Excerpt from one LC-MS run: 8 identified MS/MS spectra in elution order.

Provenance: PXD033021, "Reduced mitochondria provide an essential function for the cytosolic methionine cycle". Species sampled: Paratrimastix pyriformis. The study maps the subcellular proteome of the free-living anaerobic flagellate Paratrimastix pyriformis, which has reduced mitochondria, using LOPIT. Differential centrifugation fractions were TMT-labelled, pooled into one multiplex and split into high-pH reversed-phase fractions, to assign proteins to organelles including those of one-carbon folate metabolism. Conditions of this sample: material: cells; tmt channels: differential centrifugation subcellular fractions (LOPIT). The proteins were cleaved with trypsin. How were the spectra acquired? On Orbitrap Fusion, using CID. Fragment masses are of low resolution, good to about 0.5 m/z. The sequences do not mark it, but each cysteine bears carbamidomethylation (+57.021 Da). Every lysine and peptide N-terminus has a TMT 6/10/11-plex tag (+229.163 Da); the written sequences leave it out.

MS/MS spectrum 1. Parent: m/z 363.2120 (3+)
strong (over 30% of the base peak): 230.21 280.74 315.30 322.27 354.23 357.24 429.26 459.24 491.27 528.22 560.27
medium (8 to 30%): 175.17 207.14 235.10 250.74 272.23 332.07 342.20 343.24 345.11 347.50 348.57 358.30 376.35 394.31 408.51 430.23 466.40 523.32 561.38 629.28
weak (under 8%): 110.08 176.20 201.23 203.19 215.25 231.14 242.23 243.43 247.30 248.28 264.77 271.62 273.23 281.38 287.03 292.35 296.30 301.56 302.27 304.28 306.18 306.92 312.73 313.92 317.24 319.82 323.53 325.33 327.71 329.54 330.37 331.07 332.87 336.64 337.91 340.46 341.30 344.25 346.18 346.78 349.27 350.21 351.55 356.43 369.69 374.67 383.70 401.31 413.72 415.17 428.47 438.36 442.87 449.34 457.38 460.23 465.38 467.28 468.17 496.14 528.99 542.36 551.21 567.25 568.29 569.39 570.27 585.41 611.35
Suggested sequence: QAVTHFR [very high, 99%]
Mods: only the fixed ones; Matched intensity: 50%; Bonds covered: 5 of 6; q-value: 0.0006; Observed mass: 1086.614 Da
Identified fragments: 357.24 = p-H2O(3+), 429.26 = b2, 560.27 = y4, 459.24 = y3, 230.21 = y3(2+), 322.27 = y2, 280.74 = y4(2+), 528.22 = b3, 315.30 = b4(2+), 629.28 = b4, 430.23 = b2 iso1, 175.17 = y1, 561.38 = y4 iso1, 110.08 = Imm-H, 460.23 = y3 iso1

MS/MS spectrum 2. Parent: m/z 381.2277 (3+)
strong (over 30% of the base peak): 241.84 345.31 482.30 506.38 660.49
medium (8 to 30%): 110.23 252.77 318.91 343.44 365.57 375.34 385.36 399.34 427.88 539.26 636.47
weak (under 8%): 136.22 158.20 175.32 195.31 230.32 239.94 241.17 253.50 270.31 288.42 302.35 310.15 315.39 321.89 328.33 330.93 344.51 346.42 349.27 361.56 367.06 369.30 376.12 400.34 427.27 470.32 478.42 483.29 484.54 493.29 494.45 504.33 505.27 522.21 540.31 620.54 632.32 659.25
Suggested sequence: IYPGHGIR [very high, 99%]
Mods: only the fixed ones; Matched intensity: 82%; Bonds covered: 7 of 7; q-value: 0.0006; Observed mass: 1140.661 Da
Identified fragments: 345.31 = y3, 660.49 = b4, 241.84 = y4(2+), 506.38 = b2, 482.30 = y4, 539.26 = y5, 399.34 = b5(2+), 318.91 = y6(2+), 375.34 = p-H2O(3+), 343.44 = b1, 427.88 = b6(2+), 110.23 = Imm-H, 636.47 = y6, 175.32 = y1, 288.42 = y2, 136.22 = Imm-Y, 484.54 = b7(2+), 483.29 = y4 iso1, 321.89 = b4-H2O(2+), 540.31 = y5 iso1, 315.39 = a1, 478.42 = a2

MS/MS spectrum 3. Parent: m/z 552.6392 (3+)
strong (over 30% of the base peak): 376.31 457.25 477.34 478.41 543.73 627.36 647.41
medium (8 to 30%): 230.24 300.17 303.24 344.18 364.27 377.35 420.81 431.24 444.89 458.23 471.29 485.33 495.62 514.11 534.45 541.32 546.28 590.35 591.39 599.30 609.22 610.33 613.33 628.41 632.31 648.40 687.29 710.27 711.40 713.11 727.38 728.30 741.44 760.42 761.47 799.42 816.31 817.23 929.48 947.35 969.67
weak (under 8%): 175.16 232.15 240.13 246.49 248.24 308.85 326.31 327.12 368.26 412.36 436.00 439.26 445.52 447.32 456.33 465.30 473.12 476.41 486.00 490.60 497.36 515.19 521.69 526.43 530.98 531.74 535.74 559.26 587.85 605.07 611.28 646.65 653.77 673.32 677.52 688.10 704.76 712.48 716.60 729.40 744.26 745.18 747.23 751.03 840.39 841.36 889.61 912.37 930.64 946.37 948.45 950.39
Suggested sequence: LQQQLEQQQQR [high, 90%]
Mods: only the fixed ones; Matched intensity: 22%; Bonds covered: 9 of 10; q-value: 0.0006; Observed mass: 1654.896 Da
Identified fragments: 420.81 = b5(2+), 485.33 = b6(2+), 541.32 = y4-H2O, 727.38 = b4, 344.18 = y5(2+), 816.31 = y6, 687.29 = y5, 613.33 = b8(2+), 741.44 = b10(2+), 431.24 = y3, 599.30 = b3, 929.48 = y7, 303.24 = y2, 710.27 = b4-NH3, 969.67 = b6, 817.23 = y6 iso1, 471.29 = b2, 840.39 = b5, 175.16 = y1, 559.26 = y4, 465.30 = y7(2+), 841.36 = b5 iso1, 930.64 = y7 iso1, 688.10 = y5 iso1

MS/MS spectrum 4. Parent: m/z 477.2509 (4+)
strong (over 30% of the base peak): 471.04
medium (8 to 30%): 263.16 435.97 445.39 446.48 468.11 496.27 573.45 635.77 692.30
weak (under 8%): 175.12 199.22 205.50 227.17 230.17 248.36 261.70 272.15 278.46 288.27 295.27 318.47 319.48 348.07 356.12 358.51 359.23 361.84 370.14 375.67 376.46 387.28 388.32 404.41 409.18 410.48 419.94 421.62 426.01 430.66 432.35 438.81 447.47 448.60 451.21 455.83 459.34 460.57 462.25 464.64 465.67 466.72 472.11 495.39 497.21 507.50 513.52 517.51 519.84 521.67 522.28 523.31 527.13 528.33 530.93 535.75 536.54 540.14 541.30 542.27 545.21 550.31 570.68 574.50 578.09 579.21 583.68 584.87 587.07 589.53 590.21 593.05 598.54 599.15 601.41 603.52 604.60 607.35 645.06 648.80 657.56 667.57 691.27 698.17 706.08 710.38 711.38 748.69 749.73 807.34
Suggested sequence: EHPEETFPHWVLR [very high, 99%]
Mods: only the fixed ones; Matched intensity: 42%; Bonds covered: 6 of 12; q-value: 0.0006; Observed mass: 1904.974 Da
Identified fragments: 471.04 = y11(3+), 496.27 = b2, 573.45 = y4, 692.30 = y5-H2O, 445.39 = b9(3+), 574.50 = y4 iso1, 497.21 = b2 iso1, 387.28 = y3, 359.23 = b1, 288.27 = y2, 175.12 = y1

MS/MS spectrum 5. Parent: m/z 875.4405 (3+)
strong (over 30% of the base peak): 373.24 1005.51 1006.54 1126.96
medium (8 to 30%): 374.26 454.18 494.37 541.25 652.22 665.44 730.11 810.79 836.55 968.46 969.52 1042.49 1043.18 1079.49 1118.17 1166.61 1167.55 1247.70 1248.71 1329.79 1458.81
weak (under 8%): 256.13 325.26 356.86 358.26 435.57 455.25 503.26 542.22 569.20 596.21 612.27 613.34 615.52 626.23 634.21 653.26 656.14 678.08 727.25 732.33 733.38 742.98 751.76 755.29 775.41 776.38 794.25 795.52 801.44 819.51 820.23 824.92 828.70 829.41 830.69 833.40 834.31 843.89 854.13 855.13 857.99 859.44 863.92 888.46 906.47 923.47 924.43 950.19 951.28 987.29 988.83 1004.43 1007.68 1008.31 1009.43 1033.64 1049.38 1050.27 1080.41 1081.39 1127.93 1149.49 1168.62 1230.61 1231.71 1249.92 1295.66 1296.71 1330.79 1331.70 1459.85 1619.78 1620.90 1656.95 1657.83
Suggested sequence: QPGGYSSVPQVEPTPGSDAPAPSAV [very high, 99%]
Mods: only the fixed ones; Matched intensity: 59%; Bonds covered: 12 of 24; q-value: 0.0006; Observed mass: 2623.300 Da
Identified fragments: 1005.51 = b8, 1006.54 = b8 iso1, 373.24 = y4, 1126.96 = b21(2+), 1166.61 = y13, 730.11 = b12(2+), 1167.55 = y13 iso1, 665.44 = b11(2+), 968.46 = y11, 541.25 = y6, 1329.79 = b11, 494.37 = b3-H2O, 1458.81 = b12, 1042.49 = b19(2+), 969.52 = y11 iso1, 374.26 = y4 iso1, 1330.79 = b11 iso1, 1459.85 = b12 iso1, 358.26 = b1, 542.22 = y6 iso1, 1295.66 = y14, 888.46 = b7-H2O, 612.27 = y7, 906.47 = b7, 732.33 = b5, 1619.78 = y17, 1656.95 = b14, 1657.83 = b14 iso1, 733.38 = b5 iso1, 819.51 = b6, 1230.61 = b10

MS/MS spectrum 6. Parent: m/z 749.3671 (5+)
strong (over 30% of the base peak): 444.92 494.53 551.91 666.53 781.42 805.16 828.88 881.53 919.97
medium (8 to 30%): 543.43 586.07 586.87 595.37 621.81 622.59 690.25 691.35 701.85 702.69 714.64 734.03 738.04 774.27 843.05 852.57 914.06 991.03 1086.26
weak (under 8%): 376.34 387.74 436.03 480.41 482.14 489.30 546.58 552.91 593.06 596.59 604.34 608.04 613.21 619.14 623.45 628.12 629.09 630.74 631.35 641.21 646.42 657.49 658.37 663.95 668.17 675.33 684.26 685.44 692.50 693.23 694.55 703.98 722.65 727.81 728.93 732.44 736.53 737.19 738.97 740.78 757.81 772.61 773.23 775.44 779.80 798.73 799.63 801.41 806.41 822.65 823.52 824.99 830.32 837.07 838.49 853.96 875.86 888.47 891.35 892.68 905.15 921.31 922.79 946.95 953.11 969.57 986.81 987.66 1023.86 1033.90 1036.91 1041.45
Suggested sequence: HDYENVDSAAAAAMMQHLMTAAVGHSEADLK [very high, 99%]
Mods: only the fixed ones; Matched intensity: 49%; Bonds covered: 16 of 30; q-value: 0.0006; Observed mass: 3741.799 Da
Identified fragments: 828.88 = y22(3+), 805.16 = y21(3+), 781.42 = y20(3+), 881.53 = y24(3+), 666.53 = b10(2+), 444.92 = b5(2+), 494.53 = b6(2+), 551.91 = b7(2+), 734.03 = y18(3+), 701.85 = b11(2+), 595.37 = b8(2+), 714.64 = y12(2+), 774.27 = b4, 543.43 = y8(2+), 690.25 = y17(3+), 489.30 = y2, 376.34 = y1, 604.34 = y3, 775.44 = b4 iso1, 888.47 = b5, 675.33 = y4

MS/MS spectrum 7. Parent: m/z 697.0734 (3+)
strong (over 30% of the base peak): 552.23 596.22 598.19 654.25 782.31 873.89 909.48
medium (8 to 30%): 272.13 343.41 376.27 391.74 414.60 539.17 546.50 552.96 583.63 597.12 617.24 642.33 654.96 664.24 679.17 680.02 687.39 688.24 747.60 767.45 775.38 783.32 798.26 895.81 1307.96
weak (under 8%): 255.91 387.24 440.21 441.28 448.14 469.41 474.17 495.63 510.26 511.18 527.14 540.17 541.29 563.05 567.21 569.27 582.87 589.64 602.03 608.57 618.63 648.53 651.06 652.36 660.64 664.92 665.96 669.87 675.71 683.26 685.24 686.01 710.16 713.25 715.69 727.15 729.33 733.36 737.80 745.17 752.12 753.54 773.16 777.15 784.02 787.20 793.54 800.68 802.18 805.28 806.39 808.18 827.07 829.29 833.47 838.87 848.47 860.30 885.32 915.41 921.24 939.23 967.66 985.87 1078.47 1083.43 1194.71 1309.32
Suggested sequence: GLPVPLDCLLPSALAAPR [very high, 99%]
Mods: only the fixed ones; Matched intensity: 37%; Bonds covered: 8 of 17; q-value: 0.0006; Observed mass: 2088.198 Da
Identified fragments: 782.31 = b13(2+), 654.25 = b10(2+), 598.19 = b9(2+), 873.89 = b15(2+), 909.48 = b16(2+), 1307.96 = b10, 343.41 = y3, 895.81 = y9, 747.60 = y14(2+), 414.60 = y4, 642.33 = y12(2+), 272.13 = y2, 1194.71 = b9

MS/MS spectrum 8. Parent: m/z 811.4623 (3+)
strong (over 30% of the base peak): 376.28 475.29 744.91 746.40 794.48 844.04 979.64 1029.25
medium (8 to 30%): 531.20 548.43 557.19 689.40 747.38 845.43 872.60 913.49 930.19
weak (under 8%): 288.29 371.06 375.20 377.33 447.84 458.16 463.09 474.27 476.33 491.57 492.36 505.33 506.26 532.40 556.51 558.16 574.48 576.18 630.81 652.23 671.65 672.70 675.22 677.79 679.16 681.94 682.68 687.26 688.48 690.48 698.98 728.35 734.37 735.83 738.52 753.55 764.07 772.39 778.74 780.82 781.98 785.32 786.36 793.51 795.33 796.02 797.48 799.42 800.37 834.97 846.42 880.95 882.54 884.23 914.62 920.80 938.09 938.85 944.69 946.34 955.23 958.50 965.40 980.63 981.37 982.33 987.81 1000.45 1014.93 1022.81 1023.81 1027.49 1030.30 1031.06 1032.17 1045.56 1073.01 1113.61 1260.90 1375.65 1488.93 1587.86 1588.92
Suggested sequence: DGEPATISIFDLVVGDVVK [very high, 99%]
Mods: only the fixed ones; Matched intensity: 79%; Bonds covered: 14 of 18; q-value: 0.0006; Observed mass: 2431.365 Da
Identified fragments: 1029.25 = b18(2+), 844.04 = b14(2+), 794.48 = b13(2+), 979.64 = b17(2+), 376.28 = y1, 475.29 = y2, 746.40 = y5, 744.91 = b12(2+), 689.40 = y4, 845.43 = y6, 872.60 = b15(2+), 913.49 = b7, 747.38 = y5 iso1, 557.19 = b9(2+), 548.43 = b9-H2O(2+), 930.19 = b16(2+), 531.20 = b3, 630.81 = b10(2+), 1113.61 = b9, 944.69 = y7, 574.48 = y3, 377.33 = y1 iso1, 688.48 = b11(2+), 476.33 = y2 iso1, 690.48 = y4 iso1, 800.37 = b6, 914.62 = b7 iso1, 1375.65 = b11, 1587.86 = b13, 846.42 = y6 iso1, 1588.92 = b13 iso1, 1000.45 = b8, 772.39 = a6, 532.40 = b3 iso1